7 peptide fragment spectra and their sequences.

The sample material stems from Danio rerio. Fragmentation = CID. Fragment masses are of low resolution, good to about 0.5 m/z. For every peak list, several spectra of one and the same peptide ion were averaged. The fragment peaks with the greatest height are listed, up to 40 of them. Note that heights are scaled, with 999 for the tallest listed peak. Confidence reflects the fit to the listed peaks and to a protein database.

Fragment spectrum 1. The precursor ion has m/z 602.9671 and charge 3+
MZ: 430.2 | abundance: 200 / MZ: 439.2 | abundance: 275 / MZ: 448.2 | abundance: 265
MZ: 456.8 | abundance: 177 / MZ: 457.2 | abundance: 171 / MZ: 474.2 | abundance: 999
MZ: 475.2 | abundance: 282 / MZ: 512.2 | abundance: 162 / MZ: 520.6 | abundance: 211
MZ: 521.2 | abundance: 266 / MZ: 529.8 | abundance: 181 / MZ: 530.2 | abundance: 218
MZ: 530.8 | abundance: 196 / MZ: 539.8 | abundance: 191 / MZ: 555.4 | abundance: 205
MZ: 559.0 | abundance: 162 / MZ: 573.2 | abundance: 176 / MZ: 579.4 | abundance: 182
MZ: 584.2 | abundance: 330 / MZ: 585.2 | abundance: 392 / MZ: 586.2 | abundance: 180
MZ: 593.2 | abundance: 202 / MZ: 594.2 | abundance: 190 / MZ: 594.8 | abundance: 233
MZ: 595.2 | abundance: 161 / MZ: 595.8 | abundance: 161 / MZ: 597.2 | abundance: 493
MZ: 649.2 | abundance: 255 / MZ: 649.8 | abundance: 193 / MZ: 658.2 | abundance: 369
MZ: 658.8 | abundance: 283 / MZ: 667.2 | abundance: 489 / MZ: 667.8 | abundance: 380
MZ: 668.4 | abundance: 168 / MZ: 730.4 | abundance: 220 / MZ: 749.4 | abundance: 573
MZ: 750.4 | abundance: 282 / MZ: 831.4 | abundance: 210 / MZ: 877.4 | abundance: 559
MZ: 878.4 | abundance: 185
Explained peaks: y4 at 474.2, y4 iso1 at 475.2, b5-H2O at 512.2, b10 2+ at 529.8, b5 at 530.2, p-H2O 3+ at 597.2, b12 2+ at 667.2, b7 at 730.4, y6 at 749.4, y6 iso1 at 750.4, b8 at 831.4, y7 at 877.4, y7 iso1 at 878.4
Proposed peptide: DNKDGTVTVQFQPTEK
How sure: 0.90

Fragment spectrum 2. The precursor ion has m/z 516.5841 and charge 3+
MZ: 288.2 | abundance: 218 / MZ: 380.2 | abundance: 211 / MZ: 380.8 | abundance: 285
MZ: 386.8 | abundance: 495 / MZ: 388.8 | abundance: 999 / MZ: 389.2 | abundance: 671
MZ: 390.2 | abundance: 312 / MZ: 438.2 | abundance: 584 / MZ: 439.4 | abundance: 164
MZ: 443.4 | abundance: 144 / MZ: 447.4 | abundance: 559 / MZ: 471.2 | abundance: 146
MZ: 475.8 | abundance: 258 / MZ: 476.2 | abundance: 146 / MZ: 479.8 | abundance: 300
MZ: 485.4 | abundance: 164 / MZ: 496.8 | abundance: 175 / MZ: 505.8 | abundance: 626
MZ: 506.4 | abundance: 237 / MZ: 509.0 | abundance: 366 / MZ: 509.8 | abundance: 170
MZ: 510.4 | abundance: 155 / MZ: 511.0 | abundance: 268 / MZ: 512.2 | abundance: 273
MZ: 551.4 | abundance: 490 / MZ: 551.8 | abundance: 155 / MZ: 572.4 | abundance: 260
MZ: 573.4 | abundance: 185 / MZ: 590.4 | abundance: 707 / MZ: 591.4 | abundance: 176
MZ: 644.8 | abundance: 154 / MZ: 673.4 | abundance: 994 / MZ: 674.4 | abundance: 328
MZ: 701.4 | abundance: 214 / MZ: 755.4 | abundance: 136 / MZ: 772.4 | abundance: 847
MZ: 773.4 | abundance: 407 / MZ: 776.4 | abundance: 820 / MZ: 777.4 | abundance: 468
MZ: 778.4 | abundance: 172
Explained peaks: b7 2+ at 386.8, y6 2+ at 388.8, y7 2+ at 438.2, b4 at 447.4, b8 2+ at 479.8, p-H2O 3+ at 511.0, y9 2+ at 551.4, y5-H2O at 572.4, y5 at 590.4, y5 iso1 at 591.4, b6 at 673.4, b6 iso1 at 674.4, b7 at 772.4, b7 iso1 at 773.4, y6 at 776.4, y6 iso1 at 777.4
Proposed peptide: FLGEPEVWDQAEK
How sure: 0.90

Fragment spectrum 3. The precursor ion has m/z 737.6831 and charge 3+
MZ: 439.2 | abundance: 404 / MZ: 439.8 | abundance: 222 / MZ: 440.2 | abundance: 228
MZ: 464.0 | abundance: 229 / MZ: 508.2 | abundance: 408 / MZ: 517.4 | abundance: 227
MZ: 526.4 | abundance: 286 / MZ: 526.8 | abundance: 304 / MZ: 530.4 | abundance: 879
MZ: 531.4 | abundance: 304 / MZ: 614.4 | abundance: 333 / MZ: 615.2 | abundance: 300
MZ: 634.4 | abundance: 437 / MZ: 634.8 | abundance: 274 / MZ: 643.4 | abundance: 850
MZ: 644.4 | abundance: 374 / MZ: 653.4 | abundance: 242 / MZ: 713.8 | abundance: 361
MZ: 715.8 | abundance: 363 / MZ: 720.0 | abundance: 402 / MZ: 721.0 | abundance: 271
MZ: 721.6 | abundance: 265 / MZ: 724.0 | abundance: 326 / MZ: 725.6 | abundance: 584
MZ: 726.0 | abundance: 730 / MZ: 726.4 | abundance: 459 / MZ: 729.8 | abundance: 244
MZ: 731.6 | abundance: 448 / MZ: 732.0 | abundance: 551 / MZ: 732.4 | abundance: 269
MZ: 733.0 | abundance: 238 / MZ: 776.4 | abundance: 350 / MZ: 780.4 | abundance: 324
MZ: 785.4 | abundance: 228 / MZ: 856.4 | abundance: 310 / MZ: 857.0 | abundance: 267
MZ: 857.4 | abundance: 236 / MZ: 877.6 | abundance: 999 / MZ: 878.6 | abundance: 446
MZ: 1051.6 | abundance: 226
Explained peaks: y10-H2O 2+ at 517.4, y10 2+ at 526.4, y5 at 530.4, y5 iso1 at 531.4, y12 2+ at 634.4, y6 at 643.4, y6 iso1 at 644.4, p-H2O 3+ at 732.0, y7 at 780.4, y16 2+ at 856.4, y8 at 877.6, y8 iso1 at 878.6, y10 at 1051.6
Proposed peptide: Q[-17.0265]MEKDETVSESSPHIANIGR
How sure: 0.90

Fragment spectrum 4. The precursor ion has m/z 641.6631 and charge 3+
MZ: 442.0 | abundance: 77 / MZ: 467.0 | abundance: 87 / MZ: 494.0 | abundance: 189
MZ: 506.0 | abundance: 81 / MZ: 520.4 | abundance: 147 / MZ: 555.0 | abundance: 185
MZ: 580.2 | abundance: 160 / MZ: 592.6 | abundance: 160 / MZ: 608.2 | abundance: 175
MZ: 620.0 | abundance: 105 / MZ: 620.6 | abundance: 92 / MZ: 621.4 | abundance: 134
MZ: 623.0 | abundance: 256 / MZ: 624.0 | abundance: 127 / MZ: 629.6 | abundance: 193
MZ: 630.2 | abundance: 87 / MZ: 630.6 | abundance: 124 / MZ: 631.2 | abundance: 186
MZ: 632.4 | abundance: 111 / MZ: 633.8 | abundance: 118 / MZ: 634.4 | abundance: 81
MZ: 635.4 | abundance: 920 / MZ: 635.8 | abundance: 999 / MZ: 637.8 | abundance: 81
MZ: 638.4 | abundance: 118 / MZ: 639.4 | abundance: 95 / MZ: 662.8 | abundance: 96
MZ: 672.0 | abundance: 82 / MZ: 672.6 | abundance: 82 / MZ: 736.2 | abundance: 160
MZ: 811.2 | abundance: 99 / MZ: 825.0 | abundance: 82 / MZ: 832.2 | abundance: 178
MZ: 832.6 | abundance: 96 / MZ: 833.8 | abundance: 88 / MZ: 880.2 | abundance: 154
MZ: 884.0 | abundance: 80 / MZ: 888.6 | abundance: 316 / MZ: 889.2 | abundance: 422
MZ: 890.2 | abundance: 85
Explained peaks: y7 2+ at 442.0, b5 at 467.0, y4 at 494.0, y8 2+ at 506.0, b6 at 580.2, y5 at 623.0, y5 iso1 at 624.0, p-H2O 3+ at 635.8, y11 2+ at 672.0, y6 at 736.2, b8 at 811.2, b15 2+ at 832.2, b16 2+ at 889.2
Proposed peptide: AGKPIIC[+57.0215]ATQM[+15.9949]LESM[+15.9949]IK
How sure: 0.99

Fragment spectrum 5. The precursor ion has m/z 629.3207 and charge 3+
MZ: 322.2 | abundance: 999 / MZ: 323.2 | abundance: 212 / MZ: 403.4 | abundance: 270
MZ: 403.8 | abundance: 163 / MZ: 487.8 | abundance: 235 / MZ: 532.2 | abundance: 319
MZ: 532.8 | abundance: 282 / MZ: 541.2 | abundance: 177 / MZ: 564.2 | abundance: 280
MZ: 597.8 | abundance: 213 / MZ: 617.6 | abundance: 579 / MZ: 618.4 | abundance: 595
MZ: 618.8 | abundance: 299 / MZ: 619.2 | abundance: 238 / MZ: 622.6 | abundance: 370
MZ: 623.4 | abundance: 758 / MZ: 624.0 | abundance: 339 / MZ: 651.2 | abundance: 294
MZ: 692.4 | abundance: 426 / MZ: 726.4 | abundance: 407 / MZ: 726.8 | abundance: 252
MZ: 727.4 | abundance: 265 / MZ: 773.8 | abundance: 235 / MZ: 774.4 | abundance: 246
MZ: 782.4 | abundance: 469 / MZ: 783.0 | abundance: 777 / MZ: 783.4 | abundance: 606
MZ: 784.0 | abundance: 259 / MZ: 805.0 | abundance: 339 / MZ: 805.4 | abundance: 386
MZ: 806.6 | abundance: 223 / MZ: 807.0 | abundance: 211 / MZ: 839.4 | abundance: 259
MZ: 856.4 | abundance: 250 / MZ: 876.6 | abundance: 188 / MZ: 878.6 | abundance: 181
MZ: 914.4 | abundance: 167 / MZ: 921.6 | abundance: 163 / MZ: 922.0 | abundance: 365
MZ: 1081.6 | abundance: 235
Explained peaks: y2 at 322.2, y9 2+ at 532.8, b11 2+ at 541.2, y4 at 564.2, b12 2+ at 597.8, y11 2+ at 618.4, p-H2O 3+ at 623.4, b6 at 651.2, y5 at 692.4, b14 2+ at 726.4, b15-H2O 2+ at 773.8, b15 2+ at 783.0, y6 at 805.4, y6 iso1 at 806.6, b16 2+ at 856.4, y7 at 876.6, b11 at 1081.6
Proposed peptide: MSATFIGNSTAIQELFR
How sure: 0.90

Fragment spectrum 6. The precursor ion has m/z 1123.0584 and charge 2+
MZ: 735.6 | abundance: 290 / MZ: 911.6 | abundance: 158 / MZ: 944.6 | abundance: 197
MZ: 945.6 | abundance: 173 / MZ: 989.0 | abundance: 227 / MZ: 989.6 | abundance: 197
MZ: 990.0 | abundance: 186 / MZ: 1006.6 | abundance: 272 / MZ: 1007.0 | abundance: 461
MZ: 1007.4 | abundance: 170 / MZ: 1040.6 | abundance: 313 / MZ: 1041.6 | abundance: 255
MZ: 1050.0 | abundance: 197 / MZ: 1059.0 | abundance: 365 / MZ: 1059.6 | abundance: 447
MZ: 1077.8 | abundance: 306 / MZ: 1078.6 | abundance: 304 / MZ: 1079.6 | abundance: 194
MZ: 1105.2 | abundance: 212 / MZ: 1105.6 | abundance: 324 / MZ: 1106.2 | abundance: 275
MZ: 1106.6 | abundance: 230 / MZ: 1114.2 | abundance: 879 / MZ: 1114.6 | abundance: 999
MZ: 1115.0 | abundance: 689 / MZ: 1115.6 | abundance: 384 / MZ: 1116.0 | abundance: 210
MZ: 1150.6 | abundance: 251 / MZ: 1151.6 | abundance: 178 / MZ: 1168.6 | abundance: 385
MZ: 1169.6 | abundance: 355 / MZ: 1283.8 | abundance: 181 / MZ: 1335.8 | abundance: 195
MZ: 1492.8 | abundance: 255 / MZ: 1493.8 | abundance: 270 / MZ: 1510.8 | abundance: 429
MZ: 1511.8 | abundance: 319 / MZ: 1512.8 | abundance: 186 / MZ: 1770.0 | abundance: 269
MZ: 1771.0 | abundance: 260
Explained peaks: b6 at 735.6, b8-H2O at 944.6, b16 2+ at 1006.6, b9-H2O at 1059.6, b9 at 1077.8, p-H2O 2+ at 1114.2, y9-H2O at 1150.6, y9-H2O iso1 at 1151.6, y9 at 1168.6, y9 iso1 at 1169.6, y10 at 1283.8, b11 at 1335.8, y12-H2O at 1492.8, y12-NH3 at 1493.8, y12 at 1510.8, y12 iso1 at 1511.8, b14 at 1770.0, b14 iso1 at 1771.0
Proposed peptide: LHQQIDKVDEERYDLESK
How sure: 0.90

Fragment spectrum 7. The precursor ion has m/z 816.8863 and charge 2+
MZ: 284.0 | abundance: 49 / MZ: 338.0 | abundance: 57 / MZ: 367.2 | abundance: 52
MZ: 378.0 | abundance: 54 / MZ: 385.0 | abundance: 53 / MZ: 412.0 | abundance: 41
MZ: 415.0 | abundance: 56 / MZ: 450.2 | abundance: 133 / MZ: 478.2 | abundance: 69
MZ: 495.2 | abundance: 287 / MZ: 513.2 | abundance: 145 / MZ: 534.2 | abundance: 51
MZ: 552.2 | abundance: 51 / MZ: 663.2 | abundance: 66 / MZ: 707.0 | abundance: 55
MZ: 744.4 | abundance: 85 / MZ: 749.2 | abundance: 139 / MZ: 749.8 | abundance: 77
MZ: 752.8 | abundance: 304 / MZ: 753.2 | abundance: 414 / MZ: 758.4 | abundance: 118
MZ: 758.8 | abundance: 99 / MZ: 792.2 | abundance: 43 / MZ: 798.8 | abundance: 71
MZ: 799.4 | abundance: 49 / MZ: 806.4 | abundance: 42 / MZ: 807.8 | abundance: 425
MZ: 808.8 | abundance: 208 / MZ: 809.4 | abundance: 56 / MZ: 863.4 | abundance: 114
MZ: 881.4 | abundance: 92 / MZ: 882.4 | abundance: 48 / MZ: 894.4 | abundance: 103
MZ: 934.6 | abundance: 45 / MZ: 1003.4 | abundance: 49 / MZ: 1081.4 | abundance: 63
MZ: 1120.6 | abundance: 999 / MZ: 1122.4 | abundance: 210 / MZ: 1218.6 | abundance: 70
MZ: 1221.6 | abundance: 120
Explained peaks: b5-H2O at 495.2, b5 at 513.2, y5-H2O at 534.2, y5 at 552.2, y14 2+ at 753.2, b15 2+ at 758.4, p-H2O 2+ at 807.8, b9-H2O at 863.4, b9 at 881.4, b9 iso1 at 882.4, y9 at 894.4, b11 at 1081.4, y11 at 1120.6, b12 at 1218.6, y12 at 1221.6
Proposed peptide: AGPWTPEAAAEHPEAV
How sure: 0.90